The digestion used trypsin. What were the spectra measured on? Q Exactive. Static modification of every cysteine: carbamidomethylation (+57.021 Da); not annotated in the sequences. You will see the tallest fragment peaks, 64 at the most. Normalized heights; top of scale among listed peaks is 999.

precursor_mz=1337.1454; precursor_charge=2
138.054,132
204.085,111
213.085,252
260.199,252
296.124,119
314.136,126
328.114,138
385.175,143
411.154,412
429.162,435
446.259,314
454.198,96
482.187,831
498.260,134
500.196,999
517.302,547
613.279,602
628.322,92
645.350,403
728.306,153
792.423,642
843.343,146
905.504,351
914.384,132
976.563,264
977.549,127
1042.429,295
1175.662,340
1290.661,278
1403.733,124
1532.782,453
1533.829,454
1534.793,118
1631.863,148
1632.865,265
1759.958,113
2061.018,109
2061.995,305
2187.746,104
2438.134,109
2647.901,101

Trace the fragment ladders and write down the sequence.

The precursor sits at m/z 1337.1454 with charge 2+, so the neutral mass is 2672.276 Da.

Take water plus a proton (19.018) as the start and read the y series from the C-terminus:
y2 260.199: +241.181 = possibly K + L/I
y ion 446.259: +186.060 = possibly W, or A + D, or E + G
y ion 517.302: +71.043 = A
y ion 645.350: +128.048 = Q
y ion 792.423: +147.073 = F
y ion 905.504: +113.081 = L/I
y ion 1290.661: +385.157 = a gap of unknown composition
y ion 1403.733: +113.072 = L/I
y ion 1532.782: +129.049 = E
y ion 1631.863: +99.081 = V
y ion 2061.018: +429.155 = a gap of unknown composition
Intact peptide (MH+) less the final y ion: 612.27 = a gap of unknown composition

b series | from N-terminus | start H+ (1.007):
b2 213.085: +212.078 = possibly D + P
b3 328.114: +115.029 = D
b4 429.162: +101.048 = T
b5 500.196: +71.034 = A
b6 613.279: +113.083 = L/I
b7 728.306: +115.027 = D
b8 843.343: +115.037 = D
b9 914.384: +71.041 = A
b10 1042.429: +128.045 = Q

From these steps alone: [gap 212.078]DTALDDAQVEL[gap 385.157]LFQA[gap 186.060][gap 241.181]. Mass does not tell L from I, so L stands for either.

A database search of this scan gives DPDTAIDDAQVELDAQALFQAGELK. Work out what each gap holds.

- DP: calculated 212.080, observed 212.078
- DAQA: calculated 385.160, observed 385.157
- GE: calculated 186.064, observed 186.060
- LK: calculated 241.179, observed 241.181
The whole peptide comes to 2672.282 Da, against 2672.276 measured.

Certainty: near certain, 99%
Matched peaks: 500.196 -> b5 | 482.187 -> b5-H2O | 792.423 -> y7 | 613.279 -> b6 | 517.302 -> y5 | 1532.782 -> y14 | 429.162 -> b4 | 411.154 -> b4-H2O | 645.350 -> y6 | 905.504 -> y8 | 1175.662 -> y11 | 446.259 -> y4 | 1042.429 -> b10 | 1290.661 -> y12 | 1632.865 -> y15 isotope | 976.563 -> y9 | 260.199 -> y2 | 213.085 -> b2 | 728.306 -> b7 | 1631.863 -> y15 | 843.343 -> b8 | 328.114 -> b3 | 914.384 -> b9 | 314.136 -> internal PDT | 1403.733 -> y13 | 296.124 -> internal PDT-H2O | 2061.018 -> y19 | 628.322 -> y6-NH3